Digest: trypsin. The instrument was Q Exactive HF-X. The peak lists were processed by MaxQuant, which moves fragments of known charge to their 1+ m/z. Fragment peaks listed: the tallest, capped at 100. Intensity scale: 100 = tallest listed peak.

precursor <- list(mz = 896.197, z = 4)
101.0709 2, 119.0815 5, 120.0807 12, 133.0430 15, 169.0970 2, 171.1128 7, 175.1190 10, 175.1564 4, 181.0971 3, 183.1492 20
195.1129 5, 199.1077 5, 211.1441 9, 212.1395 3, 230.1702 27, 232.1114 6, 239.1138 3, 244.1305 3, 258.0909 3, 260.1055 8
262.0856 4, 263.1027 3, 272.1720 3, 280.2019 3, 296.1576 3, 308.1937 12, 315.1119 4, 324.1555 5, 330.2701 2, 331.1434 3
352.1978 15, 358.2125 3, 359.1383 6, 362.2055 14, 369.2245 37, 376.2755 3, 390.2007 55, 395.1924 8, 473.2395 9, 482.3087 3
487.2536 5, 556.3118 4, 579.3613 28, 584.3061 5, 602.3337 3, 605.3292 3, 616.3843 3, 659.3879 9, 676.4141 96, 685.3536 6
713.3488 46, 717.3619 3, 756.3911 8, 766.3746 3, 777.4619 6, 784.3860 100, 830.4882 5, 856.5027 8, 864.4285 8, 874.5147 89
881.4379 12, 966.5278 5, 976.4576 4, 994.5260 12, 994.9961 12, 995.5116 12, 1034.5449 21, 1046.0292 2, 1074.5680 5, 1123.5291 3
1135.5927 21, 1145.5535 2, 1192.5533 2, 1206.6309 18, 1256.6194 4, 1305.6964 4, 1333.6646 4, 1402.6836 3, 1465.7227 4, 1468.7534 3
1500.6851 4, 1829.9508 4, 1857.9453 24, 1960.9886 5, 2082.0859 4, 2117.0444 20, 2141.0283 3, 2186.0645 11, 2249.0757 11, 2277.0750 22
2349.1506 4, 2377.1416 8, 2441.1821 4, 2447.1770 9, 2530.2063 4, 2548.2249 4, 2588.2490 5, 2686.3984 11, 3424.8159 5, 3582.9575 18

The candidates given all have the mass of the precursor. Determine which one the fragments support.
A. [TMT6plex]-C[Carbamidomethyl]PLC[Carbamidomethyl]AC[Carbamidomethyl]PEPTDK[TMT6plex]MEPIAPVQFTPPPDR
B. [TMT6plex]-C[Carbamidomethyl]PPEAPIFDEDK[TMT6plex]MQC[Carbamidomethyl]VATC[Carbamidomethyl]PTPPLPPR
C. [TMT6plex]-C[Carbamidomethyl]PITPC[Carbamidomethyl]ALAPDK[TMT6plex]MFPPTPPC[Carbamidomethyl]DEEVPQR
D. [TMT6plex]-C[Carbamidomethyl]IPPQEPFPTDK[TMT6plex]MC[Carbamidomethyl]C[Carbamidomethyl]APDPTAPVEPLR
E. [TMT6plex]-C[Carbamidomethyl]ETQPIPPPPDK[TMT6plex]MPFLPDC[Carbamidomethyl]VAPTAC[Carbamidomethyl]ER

B - [TMT6plex]-C[Carbamidomethyl]PPEAPIFDEDK[TMT6plex]MQC[Carbamidomethyl]VATC[Carbamidomethyl]PTPPLPPR. Totals of matched b and y ions: 3 for A, 31 for B, 3 for C, 3 for D and 2 for E.

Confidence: very strong
Ions assigned:
m/z 175.1190: y1
m/z 272.1720: y2
m/z 369.2245: y3
m/z 482.3087: y4
m/z 579.3613: y5
m/z 676.4141: y6
m/z 777.4619: y7
m/z 874.5147: y8
m/z 1034.5449: y9
m/z 1135.5927: y10
m/z 1206.6309: y11
m/z 1305.6964: y12
m/z 1465.7227: y13
m/z 2082.0859: y16
m/z 2441.1821: y19
m/z 2588.2490: y20
m/z 390.2007: b1
m/z 487.2536: b2
m/z 584.3061: b3
m/z 713.3488: b4
m/z 784.3860: b5
m/z 881.4379: b6
m/z 994.5260: b7
m/z 1256.6194: b9
m/z 1500.6851: b11
m/z 1857.9453: b12
m/z 994.9961: b13^2
m/z 2117.0444: b14
m/z 2277.0750: b15
m/z 2447.1770: b17
m/z 2548.2249: b18
m/z 352.1978: y3-NH3
m/z 659.3879: y6-NH3
m/z 856.5027: y8-H2O
m/z 766.3746: b5-H2O
m/z 2530.2063: b18-H2O
m/z 362.2055: a1
m/z 556.3118: a3
m/z 685.3536: a4
m/z 756.3911: a5
m/z 966.5278: a7
m/z 1829.9508: a12
m/z 2249.0757: a15
m/z 169.0970: int. AP
m/z 171.1128: int. VA
m/z 181.0971: int. PT-H2O
m/z 183.1492: int. PI-CO
m/z 195.1129: int. PP
m/z 199.1077: int. PT
m/z 211.1441: int. PI
m/z 232.1114: int. MQ-CO
m/z 258.0909: int. C[Carbamidomethyl]P
m/z 260.1055: int. MQ
m/z 262.0856: int. TC[Carbamidomethyl]
m/z 263.1027: int. FD
m/z 324.1555: int. PPE
m/z 331.1434: int. C[Carbamidomethyl]VA
m/z 358.2125: int. PIF
m/z 359.1383: int. TC[Carbamidomethyl]P
m/z 395.1924: int. PPEA
m/z 473.2395: int. PIFD
m/z 602.3337: int. EDK[TMT6plex]
m/z 605.3292: int. PPEAPI
m/z 717.3619: int. DEDK[TMT6plex]
m/z 101.0709: Imm-Q
m/z 120.0807: Imm-F
m/z 133.0430: Imm-C(cam)
m/z 230.1702: tag ion